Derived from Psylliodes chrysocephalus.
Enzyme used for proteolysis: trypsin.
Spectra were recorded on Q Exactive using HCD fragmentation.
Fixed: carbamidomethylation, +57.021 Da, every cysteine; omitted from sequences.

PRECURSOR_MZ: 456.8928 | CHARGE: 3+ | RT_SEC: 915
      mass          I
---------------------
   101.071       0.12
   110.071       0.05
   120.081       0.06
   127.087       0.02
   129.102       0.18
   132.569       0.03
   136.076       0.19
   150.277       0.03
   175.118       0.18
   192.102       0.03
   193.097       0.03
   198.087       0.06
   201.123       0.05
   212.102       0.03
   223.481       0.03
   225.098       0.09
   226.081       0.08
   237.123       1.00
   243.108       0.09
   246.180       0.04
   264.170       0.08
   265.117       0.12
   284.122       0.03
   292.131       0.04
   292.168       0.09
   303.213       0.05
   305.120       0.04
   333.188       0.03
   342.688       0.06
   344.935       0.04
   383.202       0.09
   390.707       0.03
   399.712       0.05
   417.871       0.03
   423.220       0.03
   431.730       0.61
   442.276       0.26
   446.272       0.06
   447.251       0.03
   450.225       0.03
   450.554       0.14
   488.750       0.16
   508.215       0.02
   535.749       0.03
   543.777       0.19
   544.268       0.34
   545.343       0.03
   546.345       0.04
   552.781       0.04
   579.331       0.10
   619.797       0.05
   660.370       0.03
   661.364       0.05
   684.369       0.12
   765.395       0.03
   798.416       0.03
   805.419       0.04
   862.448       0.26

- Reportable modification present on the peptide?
  No, there is none to report.

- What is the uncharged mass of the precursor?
  Multiplying (m/z − 1.00728) by 3 gives a neutral mass of 1367.657 Da.

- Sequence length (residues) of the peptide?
  The peptide has 12 residues.

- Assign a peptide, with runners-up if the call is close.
  TYQNPGEHPAVR
P(correct): 99%

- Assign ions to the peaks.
  175.118: y1, 442.276: y4, 579.331: y5, 765.395: y7, 383.202: y7++, 862.448: y8, 431.730: y8++, 488.750: y9++, 552.781: y10++, 265.117: b2, 423.220: y8-NH3++, 543.777: y10-H2O++, 544.268: y10-NH3++, 237.123: a2, 212.102: internal NP, 243.108: internal QN, 284.122: internal PGE, 101.071: imm Q, 110.071: imm H, 136.076: imm Y

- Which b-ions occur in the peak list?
  b2.

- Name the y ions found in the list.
  y1, y4, y5, y7, y8, y9 and y10.

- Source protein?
  Vitellogenin (PSYICH_LOCUS4159, A0A9P0GA57), residues 681 to 692.

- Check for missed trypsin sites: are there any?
  Count: 0.